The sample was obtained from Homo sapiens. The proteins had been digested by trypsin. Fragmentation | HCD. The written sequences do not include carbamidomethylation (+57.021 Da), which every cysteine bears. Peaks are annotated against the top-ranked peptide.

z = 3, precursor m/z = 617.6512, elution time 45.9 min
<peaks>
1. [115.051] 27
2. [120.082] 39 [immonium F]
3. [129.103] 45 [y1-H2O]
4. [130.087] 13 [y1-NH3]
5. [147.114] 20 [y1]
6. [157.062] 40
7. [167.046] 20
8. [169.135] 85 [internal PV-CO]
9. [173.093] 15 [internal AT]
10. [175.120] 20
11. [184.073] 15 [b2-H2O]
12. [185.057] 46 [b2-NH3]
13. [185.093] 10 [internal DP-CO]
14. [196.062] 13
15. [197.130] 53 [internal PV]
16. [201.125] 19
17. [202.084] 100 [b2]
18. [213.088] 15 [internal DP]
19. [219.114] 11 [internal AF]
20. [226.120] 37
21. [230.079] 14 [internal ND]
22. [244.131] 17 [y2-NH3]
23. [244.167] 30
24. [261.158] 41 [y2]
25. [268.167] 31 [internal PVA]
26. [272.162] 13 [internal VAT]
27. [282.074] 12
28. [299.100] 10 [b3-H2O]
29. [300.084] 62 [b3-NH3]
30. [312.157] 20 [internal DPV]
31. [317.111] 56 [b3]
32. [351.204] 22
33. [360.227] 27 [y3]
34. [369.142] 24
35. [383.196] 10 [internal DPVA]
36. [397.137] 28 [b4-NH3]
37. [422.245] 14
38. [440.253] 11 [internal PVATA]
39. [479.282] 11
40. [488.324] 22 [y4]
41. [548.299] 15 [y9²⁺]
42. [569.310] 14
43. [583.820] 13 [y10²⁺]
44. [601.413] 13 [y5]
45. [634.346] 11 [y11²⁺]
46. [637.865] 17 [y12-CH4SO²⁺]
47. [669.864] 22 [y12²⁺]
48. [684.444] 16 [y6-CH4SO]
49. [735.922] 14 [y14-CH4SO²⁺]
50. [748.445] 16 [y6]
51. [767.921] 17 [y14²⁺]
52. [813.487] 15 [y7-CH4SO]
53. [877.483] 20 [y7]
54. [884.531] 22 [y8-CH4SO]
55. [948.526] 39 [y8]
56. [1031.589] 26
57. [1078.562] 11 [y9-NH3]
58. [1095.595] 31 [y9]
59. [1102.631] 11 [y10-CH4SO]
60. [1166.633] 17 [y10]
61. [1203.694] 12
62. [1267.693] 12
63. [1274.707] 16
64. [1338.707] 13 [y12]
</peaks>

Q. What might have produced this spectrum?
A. SNDPVATAFAEM[+15.9949]LKVNK [0.99]